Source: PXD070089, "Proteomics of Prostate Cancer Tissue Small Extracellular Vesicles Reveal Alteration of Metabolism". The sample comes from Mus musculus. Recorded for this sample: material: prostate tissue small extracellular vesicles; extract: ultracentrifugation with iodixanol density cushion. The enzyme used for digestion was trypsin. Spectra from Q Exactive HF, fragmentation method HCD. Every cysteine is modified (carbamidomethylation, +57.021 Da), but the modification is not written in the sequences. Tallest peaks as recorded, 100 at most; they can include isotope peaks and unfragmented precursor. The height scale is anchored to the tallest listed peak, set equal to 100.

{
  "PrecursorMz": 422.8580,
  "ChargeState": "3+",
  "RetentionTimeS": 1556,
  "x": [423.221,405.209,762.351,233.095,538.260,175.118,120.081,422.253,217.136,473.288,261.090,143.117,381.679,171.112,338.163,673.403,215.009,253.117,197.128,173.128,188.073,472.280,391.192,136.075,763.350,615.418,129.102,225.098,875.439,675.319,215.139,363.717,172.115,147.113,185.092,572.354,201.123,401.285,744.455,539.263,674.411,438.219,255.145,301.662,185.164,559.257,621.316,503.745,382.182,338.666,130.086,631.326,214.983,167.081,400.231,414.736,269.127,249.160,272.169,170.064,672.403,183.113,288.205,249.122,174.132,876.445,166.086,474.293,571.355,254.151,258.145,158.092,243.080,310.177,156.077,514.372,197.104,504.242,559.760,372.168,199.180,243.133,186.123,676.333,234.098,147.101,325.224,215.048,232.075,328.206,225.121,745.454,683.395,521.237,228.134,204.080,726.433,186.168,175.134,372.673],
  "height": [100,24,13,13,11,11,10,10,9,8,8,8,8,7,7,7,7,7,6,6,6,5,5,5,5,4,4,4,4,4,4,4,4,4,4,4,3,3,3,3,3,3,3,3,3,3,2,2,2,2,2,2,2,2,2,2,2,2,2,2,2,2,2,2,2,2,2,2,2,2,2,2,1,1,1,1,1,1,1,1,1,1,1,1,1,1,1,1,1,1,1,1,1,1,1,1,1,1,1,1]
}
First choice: MEMISHFSER
Estimated confidence: 0.99
Matched intensity: 27%; Cleavages seen: 7 of 9; Protein match: Histo-blood group ABO system transferase (Abo, P38649); Organism: Mus musculus; Neutral mass: 1265.552 Da; Order taken from the database: M1-E2, S8-E9
Assignments:
imm. F	120.081
y1-NH3	158.092
y1	175.118
a2	233.095
a2 M+1	234.098
b2-H2O	243.080
b2	261.090
y5++	338.163
y5++ M+1	338.666
int SHF	372.168
y6++	381.679
y6++ M+1	382.182
y3	391.192
y7++	438.219
y8++	503.745
y4-NH3	521.237
y4	538.260
y4 M+1	539.263
y9-H2O++	559.257
y9-H2O++ M+1	559.760
y5	675.319
y6	762.351
y6 M+1	763.350
y7	875.439
y7 M+1	876.445